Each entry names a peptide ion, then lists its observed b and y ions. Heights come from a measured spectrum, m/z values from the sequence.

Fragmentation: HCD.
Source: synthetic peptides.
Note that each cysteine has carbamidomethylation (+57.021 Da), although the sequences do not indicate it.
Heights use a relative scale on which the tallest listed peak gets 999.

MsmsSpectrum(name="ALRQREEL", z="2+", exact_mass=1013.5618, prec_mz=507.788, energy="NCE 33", peak_list={132.102: (250, "y1"), 185.128: (375, "b2"), 313.198: (500, "b5^2+"), 341.230: (250, "b3"), 377.720: (500, "b6^2+"), 442.241: (999, "b7^2+"), 546.288: (250, "y4"), 674.347: (749, "y5")})

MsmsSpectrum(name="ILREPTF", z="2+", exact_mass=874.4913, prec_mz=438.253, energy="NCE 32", peak_list={166.086: (749, "y1"), 227.175: (80, "b2"), 256.663: (110, "b4^2+"), 267.134: (100, "y2"), 305.190: (150, "b5^2+"), 355.713: (110, "b6^2+"), 364.187: (90, "y3"), 383.277: (140, "b3"), 512.319: (490, "b4"), 609.372: (160, "b5"), 649.330: (819, "y5"), 710.420: (729, "b6"), 762.414: (999, "y6")})

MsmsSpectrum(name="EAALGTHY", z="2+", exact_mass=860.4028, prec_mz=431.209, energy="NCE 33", peak_list={182.081: (60, "y1"), 201.087: (200, "b2"), 272.124: (70, "b3"), 295.650: (60, "y5^2+"), 319.140: (869, "y2"), 420.188: (130, "y3"), 477.209: (999, "y4"), 590.293: (340, "y5"), 661.330: (250, "y6"), 732.367: (40, "y7")})

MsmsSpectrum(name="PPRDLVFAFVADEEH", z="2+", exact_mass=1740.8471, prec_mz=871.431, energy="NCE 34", peak_list={156.077: (999, "y1"), 285.119: (160, "y2"), 351.214: (40, "b3"), 413.235: (30, "b7^2+"), 414.162: (90, "y3"), 448.753: (120, "b8^2+"), 466.241: (60, "b4"), 522.287: (90, "b9^2+"), 529.189: (110, "y4"), 571.821: (40, "b10^2+"), 579.325: (30, "b5"), 600.226: (150, "y5"), 664.854: (70, "b12^2+"), 678.393: (70, "b6"), 699.294: (50, "y6"), 729.375: (20, "b13^2+"), 774.378: (10, "y13^2+"), 793.896: (10, "b14^2+"), 822.904: (30, "y14^2+"), 825.462: (70, "b7"), 846.363: (30, "y7"), 896.499: (170, "b8"), 917.400: (20, "y8"), 1043.567: (180, "b9"), 1064.468: (20, "y9"), 1142.636: (100, "b10"), 1213.673: (60, "b11"), 1328.700: (260, "b12"), 1457.742: (100, "b13"), 1586.785: (170, "b14")})